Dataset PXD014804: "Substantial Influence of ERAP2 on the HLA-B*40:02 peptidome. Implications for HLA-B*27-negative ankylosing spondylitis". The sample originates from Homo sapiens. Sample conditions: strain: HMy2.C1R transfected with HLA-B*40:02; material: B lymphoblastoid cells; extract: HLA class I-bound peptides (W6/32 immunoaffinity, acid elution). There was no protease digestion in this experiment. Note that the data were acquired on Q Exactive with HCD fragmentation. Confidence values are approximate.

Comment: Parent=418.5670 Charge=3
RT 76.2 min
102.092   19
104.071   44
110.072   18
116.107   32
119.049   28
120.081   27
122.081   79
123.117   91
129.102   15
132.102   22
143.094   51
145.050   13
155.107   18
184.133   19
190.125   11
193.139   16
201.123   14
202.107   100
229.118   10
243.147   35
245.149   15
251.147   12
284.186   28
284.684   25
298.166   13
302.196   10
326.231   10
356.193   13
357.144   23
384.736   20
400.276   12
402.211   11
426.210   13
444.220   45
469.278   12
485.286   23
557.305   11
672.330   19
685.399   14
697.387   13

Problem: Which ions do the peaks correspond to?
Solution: y1 +I 132.102 | y3 +HS 356.193 | y4 +L 469.278 | y6 +DI 697.387 | b4 444.220 | b5 +I 557.305 | b6 +D 672.330 | y2-H2O 201.123 | b4-H2O 426.210 | immonium H 110.072

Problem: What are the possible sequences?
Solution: REASIDILHSI (confident, 99%)